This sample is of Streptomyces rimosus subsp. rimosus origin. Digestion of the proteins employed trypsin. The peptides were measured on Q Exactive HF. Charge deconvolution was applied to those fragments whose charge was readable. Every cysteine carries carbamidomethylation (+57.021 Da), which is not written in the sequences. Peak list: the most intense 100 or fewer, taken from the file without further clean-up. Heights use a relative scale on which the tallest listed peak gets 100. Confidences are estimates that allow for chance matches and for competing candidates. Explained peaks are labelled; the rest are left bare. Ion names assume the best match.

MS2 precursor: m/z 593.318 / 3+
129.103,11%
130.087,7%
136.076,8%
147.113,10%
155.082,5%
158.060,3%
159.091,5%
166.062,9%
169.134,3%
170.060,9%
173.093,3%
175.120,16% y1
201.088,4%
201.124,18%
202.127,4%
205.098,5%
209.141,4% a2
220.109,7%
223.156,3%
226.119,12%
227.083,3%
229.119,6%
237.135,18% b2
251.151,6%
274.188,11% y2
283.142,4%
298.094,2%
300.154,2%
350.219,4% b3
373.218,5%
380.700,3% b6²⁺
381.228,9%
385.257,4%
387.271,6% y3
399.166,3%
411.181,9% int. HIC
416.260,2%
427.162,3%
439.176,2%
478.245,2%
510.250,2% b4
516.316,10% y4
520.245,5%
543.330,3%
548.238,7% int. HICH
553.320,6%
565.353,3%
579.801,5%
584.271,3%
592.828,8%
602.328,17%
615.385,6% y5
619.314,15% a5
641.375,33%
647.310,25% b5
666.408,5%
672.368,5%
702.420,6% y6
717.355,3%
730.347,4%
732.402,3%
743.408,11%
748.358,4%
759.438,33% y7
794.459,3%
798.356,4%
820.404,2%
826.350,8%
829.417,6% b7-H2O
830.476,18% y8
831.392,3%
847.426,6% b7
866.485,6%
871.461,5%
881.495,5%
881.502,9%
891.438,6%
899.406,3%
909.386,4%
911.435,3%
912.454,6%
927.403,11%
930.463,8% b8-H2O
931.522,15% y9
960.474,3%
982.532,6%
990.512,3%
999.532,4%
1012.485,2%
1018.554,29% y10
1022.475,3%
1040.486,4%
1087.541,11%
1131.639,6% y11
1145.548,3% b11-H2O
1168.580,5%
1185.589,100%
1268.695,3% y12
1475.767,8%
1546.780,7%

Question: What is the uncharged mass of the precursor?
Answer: 1776.932 Da; that is (m/z − 1.00728) times 3.

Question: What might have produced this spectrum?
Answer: VHICHLSTAGSVEIVR
Certainty: very strong, 99%

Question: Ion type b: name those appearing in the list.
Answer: b2, b3, b4, b5, b6 and b7.

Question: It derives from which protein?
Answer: Dihydroorotase (pyrC, A0ABY3ZA97), residues 227 to 242.

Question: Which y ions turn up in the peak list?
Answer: y1, y2, y3, y4, y5, y6, y7, y8, y9, y10, y11 and y12.